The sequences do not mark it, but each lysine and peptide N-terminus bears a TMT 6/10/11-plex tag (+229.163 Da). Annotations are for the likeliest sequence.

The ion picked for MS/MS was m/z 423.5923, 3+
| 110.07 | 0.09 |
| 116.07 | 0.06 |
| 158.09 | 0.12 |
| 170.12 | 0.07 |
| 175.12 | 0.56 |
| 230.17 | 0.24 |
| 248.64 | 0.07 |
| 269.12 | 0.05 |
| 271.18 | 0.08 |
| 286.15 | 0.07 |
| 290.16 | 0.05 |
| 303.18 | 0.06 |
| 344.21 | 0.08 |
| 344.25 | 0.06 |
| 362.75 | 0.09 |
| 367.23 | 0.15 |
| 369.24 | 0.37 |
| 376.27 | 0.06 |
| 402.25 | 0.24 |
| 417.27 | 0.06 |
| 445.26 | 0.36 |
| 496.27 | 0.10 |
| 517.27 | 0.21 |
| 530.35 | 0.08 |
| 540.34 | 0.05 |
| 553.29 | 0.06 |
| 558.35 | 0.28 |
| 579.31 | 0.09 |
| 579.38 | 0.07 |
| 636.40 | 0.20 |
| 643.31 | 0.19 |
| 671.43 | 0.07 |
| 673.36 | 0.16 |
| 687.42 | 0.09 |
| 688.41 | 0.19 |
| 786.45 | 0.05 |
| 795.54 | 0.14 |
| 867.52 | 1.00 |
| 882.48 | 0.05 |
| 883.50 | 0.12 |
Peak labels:
y1	175.12
y2	303.18
y3	402.25
y4	517.27
y6	673.36
y7	786.45
y8	883.50
b6	867.52
y1-NH3	158.09
y2-NH3	286.15
b3-NH3	579.38
b4-NH3	636.40
intact tag	230.17
Best hit: RPLGVDVQR
Match confidence: very strong, 99%
Calculated mass: 1267.7564 Da; Error: -1.0 ppm; Bonds covered: 7 of 8; Organism: Canis lupus; Order not shown by the fragments: G4-V5

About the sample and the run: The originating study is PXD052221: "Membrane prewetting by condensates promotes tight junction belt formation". This sample is of Canis lupus familiaris origin. Sample conditions: strain: MDCK-II. Peptides were produced with trypsin as the protease. These spectra were measured on Orbitrap Fusion Lumos.